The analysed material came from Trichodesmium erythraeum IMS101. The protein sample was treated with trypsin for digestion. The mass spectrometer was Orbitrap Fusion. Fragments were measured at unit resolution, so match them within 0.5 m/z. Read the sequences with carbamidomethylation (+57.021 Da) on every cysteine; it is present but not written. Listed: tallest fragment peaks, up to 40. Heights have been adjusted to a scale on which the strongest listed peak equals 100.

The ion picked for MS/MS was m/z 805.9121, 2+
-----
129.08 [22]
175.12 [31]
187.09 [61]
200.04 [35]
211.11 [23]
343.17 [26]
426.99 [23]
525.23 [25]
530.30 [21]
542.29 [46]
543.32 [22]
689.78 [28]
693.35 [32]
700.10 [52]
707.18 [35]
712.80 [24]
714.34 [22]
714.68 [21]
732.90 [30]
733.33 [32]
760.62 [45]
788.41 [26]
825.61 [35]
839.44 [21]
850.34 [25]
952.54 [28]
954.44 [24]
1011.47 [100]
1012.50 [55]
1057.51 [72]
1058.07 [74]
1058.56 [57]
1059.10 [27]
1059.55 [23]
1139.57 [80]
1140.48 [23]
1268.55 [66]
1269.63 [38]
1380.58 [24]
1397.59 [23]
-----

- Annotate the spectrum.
  175.12 y_1, 187.09 a_2, 343.17 b_3, 530.30 y_4, 689.78 y_11-H2O²⁺, 693.35 y_5, 954.44 y_7, 1011.47 y_8, 1012.50 y_8 M+1, 1139.57 y_9, 1140.48 y_9 M+1, 1268.55 y_10, 1269.63 y_10 M+1

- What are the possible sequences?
  TLQEQGFNYELLR
Est. probability: 99%

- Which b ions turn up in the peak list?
  b3.

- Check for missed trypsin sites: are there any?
  There are none.

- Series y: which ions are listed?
  y1, y4, y5, y7, y8, y9 and y10.